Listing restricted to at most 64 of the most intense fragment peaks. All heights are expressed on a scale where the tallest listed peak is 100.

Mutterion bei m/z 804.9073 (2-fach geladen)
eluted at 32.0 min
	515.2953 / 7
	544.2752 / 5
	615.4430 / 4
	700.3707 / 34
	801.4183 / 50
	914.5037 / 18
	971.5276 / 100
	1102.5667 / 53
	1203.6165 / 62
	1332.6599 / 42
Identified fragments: y5 515.2953, y7 700.3707, y8 801.4183, y9 914.5037, y10 971.5276, y11 1102.5667, y12 1203.6165, y13 1332.6599
Hits:
  YLETMGLTGQATAPR, probability 0.99
Modified residues: none
Elemental formula: C69H113N19O23S
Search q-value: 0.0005
Order not shown by the fragments: Y1-L2, G9-Q10, A11-R15

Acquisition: The sample originates from Arabidopsis thaliana. Sample details: strain: Col-0; time: 2.5 weeks growth; medium: soil, 16 hour photoperiod. The protease here was trypsin. The experiment used Q Exactive as its mass spectrometer.